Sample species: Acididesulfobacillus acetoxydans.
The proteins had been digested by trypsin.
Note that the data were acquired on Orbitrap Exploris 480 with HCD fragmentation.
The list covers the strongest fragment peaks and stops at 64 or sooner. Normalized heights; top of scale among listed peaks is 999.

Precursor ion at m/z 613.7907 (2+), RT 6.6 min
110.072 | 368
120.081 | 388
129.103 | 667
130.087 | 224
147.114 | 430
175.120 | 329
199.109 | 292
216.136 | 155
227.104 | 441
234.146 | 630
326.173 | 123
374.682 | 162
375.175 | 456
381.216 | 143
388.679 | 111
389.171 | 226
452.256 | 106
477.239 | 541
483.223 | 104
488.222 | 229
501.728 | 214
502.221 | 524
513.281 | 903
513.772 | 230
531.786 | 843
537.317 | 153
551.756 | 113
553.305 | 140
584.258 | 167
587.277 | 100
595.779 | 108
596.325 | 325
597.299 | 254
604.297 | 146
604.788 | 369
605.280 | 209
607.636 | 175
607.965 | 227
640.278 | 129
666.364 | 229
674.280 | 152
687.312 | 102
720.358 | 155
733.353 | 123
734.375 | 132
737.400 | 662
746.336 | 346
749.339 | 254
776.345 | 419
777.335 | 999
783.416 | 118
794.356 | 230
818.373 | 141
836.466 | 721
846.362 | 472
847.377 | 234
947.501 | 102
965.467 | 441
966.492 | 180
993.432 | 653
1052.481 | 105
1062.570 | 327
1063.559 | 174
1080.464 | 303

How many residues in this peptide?
Residue count: 11.

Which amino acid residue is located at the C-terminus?
Residue: lysine (K).

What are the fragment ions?
129.103: y_1-H2O+
993.432: b_9+
234.146: y_2+
477.239: y_8++
846.362: b_8+
147.114: y_1+
120.081: immonium F
604.788: prec-H2O++
1080.464: b_10+
130.087: y_1-NH3+
605.280: prec-NH3++
216.136: y_2-H2O+
674.280: b_6+
381.216: y_3+
818.373: a_8+
553.305: y_5+
452.256: y_4+

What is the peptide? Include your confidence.
GTDERDTAFSK (0.98)

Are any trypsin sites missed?
Uncut after R5; total 1.

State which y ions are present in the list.
y1, y2, y3, y4, y5 and y8.

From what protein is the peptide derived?
Peptidase S9, prolyl oligopeptidase, catalytic domain protein (DEACI_0793, A0A8S0W533), residues 206 to 216.